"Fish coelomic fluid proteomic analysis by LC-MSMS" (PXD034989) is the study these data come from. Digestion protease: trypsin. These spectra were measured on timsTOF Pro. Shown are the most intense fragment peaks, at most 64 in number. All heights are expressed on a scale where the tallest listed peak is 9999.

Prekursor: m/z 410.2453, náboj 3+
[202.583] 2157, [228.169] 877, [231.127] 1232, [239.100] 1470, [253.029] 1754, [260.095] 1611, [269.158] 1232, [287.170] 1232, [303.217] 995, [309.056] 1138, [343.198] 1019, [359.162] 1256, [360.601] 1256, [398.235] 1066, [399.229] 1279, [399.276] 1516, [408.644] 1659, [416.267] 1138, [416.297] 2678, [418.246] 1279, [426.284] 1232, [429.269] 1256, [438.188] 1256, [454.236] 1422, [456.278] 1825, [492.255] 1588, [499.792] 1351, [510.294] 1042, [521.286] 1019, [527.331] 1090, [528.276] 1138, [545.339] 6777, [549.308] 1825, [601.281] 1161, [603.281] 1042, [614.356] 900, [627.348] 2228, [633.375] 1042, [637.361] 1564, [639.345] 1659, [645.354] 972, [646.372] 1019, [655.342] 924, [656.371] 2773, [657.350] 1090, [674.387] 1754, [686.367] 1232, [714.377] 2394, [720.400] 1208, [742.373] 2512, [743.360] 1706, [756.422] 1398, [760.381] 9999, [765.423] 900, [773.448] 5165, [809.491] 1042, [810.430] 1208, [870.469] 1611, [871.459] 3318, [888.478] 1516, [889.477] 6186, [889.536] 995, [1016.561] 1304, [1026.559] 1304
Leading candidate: LVKDVEELRK
Match probability: 99%
PTMs: none; Chemical formula: C54H97N15O17; Calculated monoisotopic mass: 1227.7187 Da; Intensity explained: 34%; Bonds covered: 7 of 9; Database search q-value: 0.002; Measured neutral mass: 1227.714 Da; Order not shown by the fragments: L1-V2, R9-K10
Labelled peaks:
y2 303.22
int(VKD) 343.20
y3-NH3 399.28
y3 416.30
b4 456.28
y8-H2O^2+ 499.79
y4-H2O 527.33
int(EELR) 528.28
y4 545.34
y5-H2O 656.37
y5-NH3 657.35
y5 674.39
y6-NH3 756.42
y6 773.45
y7-H2O 870.47
y7-NH3 871.46
y7 888.48
y8 1016.56